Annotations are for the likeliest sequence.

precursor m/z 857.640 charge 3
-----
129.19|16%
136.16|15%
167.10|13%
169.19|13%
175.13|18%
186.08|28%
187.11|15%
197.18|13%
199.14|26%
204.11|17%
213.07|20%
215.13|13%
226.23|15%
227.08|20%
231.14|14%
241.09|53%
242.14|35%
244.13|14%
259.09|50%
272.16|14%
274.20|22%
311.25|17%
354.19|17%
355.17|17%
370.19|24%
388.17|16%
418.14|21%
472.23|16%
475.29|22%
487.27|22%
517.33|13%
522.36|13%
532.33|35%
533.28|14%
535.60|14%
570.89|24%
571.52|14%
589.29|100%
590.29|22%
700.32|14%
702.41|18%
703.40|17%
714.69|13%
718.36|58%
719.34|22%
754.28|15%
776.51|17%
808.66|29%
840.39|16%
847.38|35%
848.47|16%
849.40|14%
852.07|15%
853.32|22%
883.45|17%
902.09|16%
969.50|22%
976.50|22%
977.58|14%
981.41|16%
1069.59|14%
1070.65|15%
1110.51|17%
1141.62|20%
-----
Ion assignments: b(2) at 129.19; imm(Y) at 136.16; y(1) at 175.13; b(3) at 226.23; y(4) at 418.14; y(5) at 475.29; b(7)-98 at 522.36; y(6) at 532.33; y(6) 13C at 533.28; y(7) at 589.29; y(7) 13C at 590.29; y(8)-18 at 700.32; y(8) at 718.36; y(8) 13C at 719.34; y(9) at 847.38; y(9) 13C at 848.47; y(10) or y(17)^2+ at 976.50; b(10)-98 at 981.41; b(11)-98 at 1110.51
Candidates:
  AGPLGGS[+79.9663]S[+79.9663]YEEEEEEEEGGGGGER - likely, 80%
  AGPLGGS[+79.9663]SY[+79.9663]EEEEEEEEGGGGGER - unlikely, 10%
  AGPLGGSS[+79.9663]Y[+79.9663]EEEEEEEEGGGGGER - unlikely, 5%
Too few site-determining ions to place the modification firmly.
From protein: Nectin-1 (NECTIN1, Q15223)
Position in protein: 428-451

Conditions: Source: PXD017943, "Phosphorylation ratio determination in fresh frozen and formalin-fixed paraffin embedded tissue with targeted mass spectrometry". organism=Homo sapiens. Acquisition instrument: Orbitrap Fusion Lumos. Fragment masses are of low resolution, good to about 0.5 m/z.